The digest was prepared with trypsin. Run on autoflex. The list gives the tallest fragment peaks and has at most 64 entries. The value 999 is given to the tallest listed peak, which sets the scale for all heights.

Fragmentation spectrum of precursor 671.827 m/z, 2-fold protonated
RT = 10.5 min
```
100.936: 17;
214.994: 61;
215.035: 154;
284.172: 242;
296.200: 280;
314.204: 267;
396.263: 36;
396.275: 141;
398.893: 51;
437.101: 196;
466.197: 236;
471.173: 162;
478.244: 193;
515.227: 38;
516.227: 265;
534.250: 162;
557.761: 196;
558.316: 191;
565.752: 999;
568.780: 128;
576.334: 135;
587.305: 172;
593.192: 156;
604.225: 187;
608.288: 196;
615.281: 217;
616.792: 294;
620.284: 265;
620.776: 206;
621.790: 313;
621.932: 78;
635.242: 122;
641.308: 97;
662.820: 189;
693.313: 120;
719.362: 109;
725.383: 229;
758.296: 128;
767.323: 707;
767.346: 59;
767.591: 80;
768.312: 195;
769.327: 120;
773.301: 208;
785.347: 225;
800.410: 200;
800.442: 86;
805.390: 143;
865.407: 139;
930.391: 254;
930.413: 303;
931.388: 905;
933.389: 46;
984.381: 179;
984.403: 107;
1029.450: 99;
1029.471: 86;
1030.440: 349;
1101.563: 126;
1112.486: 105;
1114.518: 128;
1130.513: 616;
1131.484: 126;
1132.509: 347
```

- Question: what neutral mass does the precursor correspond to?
  Using (m/z − 1.00728) × 2, the mass is 1341.639 Da.

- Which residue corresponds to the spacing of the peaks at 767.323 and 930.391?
  The separation is 163.068, consistent with tyrosine (Y) at residue mass 163.063.

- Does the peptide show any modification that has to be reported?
  The answer is yes: carbamidomethylation on C6.

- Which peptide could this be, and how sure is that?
  - LVTVYC(+57.02)EHGHK (99%)

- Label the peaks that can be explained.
  y2 at 284.17, b3-H2O at 296.20, b3 at 314.20, y4 at 478.24, y8++ at 515.23, b5-H2O at 558.32, y9++ at 565.75, b5 at 576.33, y10++ at 615.28, precursor-H2O++ at 662.82, y6 at 767.32, b7 at 865.41, y7 at 930.39, y8 at 1029.45, y9-H2O at 1112.49, y9 at 1130.51

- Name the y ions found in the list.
  y2, y4, y6, y7, y8, y9 and y10.

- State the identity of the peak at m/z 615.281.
  The peak at m/z 615.281 belongs to y10++, i.e. the last 10 residues (VTVYCEHGHK), charge 2+.

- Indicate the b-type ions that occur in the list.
  b3, b5 and b7.

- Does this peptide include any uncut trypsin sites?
  None were missed.